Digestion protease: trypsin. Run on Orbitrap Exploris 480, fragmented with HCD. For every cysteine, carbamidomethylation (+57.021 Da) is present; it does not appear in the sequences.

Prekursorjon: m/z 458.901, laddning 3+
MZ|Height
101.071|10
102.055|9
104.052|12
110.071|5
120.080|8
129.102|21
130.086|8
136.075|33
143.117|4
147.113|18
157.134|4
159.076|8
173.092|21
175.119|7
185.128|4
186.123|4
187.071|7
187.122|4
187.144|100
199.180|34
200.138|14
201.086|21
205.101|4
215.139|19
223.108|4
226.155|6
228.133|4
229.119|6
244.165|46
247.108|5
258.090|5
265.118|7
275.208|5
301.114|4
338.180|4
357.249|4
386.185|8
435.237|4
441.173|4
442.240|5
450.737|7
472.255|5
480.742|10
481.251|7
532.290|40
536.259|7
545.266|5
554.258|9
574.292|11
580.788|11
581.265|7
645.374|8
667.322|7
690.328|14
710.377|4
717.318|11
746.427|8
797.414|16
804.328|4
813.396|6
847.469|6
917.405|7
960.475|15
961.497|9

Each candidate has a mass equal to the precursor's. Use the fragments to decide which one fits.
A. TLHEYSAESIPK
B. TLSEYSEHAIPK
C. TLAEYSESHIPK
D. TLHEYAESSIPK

C
Matched b and y fragment ions: 5 for A, 5 for B, 10 for C and 5 for D.

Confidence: secure, 99%
Interpreted peaks: 102.055 is Imm-E | 110.071 is Imm-H | 129.102 is y1-H2O | 130.086 is y1-NH3 | 136.075 is Imm-Y | 147.113 is y1 | 157.134 is internal LA-CO | 173.092 is internal AE-CO | 185.128 is internal LA | 187.144 is a2 | 201.086 is internal AE | 215.139 is b2 | 226.155 is y2-H2O | 244.165 is y2 | 338.180 is internal SHI | 357.249 is y3 | 441.173 is internal SESH | 480.742 is y8++ | 536.259 is y9-H2O++ | 545.266 is y9++ | 580.788 is y10++ | 710.377 is y6 | 797.414 is y7 | 960.475 is y8
Apparently also in the isolation window: LIDANTTIPCKK, charge 3, m/z 458.59; its peaks: 275.208 is y2 | 435.237 is y3 | 532.290 is y4 | 645.374 is y5 | 847.469 is y7